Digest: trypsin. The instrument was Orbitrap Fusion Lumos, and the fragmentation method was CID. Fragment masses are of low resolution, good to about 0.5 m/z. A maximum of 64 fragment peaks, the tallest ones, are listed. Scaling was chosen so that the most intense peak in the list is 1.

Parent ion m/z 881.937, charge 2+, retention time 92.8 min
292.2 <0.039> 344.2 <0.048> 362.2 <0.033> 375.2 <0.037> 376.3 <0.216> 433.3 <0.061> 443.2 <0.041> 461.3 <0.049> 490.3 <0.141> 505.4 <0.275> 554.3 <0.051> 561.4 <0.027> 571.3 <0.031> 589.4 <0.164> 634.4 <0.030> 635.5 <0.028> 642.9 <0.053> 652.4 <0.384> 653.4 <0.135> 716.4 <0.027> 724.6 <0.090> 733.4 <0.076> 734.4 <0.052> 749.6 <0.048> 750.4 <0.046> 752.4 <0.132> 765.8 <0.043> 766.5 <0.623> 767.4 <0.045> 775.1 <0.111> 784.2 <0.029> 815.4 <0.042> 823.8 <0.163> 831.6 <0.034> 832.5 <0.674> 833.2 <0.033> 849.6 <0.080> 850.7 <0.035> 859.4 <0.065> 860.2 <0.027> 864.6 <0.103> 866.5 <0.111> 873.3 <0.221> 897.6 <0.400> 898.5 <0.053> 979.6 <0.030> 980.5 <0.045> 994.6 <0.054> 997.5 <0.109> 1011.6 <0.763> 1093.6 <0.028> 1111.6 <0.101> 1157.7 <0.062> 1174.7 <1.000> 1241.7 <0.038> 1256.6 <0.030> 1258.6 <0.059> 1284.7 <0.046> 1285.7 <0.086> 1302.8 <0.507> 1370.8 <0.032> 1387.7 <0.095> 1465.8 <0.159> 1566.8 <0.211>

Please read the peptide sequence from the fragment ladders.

Precursor record: m/z 881.937 | charge 2+ | neutral mass 1761.859 Da.

y ladder, starting at 19.018 for water plus a proton, read from the C-terminus:
y1 376.3: +357.3 = K(+229.16)
y2 505.4: +129.1 = E
y3 652.4: +147.0 = F
y4 766.5: +114.1 = N
y5 897.6: +131.1 = M
y6 1011.6: +114.0 = N
y7 1174.7: +163.1 = Y
y8 1302.8: +128.1 = Q
y9 1465.8: +163.0 = Y
y10 1566.8: +101.0 = T
Interval from the last y ion to the full peptide (MH+): 196.1 = a gap (could be P + V, in either order)

b ions: N-terminus first, starting mass one proton (1.007):
b? 461.3: +460.3 = a gap (residues unknown)
b? 589.4: +128.1 = Q
b? 752.4: +163.0 = Y
b? 866.5: +114.1 = N
b? 997.5: +131.0 = M
b? 1111.6: +114.1 = N
b? 1258.6: +147.0 = F
b? 1387.7: +129.1 = E
Subtract the last b ion from the whole peptide (MH+, less water): 357.2 = K(+229.16)

Partial sequence: <gap 196.1>TYQYNMNFEK(tmt).

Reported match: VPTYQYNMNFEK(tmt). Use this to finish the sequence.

VP weighs 196.121, for the gap of 196.1.
Total: 1761.860 Da calculated, 1761.859 Da from the precursor.

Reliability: very high
Assigned peaks: y1 376.3, a4 433.3, b4-H2O 443.2, b4 461.3, y2 505.4, a5 561.4, b5-H2O 571.3, b5 589.4, y3-H2O 634.4, y8-H2O(2+) 642.9, y3 652.4, y3 iso1 653.4, y9-H2O(2+) 724.6, y9(2+) 733.4, y4-NH3 749.6, b6 752.4, y4 766.5, y4 iso1 767.4, y10-H2O(2+) 775.1, y10(2+) 784.2, y11(2+) 832.5, b7-NH3 849.6, b7-NH3 iso1 850.7, b7 866.5, p-H2O(2+) 873.3, y5 897.6, y5 iso1 898.5, b8-H2O 979.6, b8-NH3 980.5, y6-NH3 994.6, b8 997.5, y6 1011.6, b9-H2O 1093.6, b9 1111.6, y7-NH3 1157.7, y7 1174.7, b10-NH3 1241.7, b10 1258.6, y8-H2O 1284.7, y8-NH3 1285.7, y8 1302.8, b11-NH3 1370.8, b11 1387.7, y9 1465.8, y10 1566.8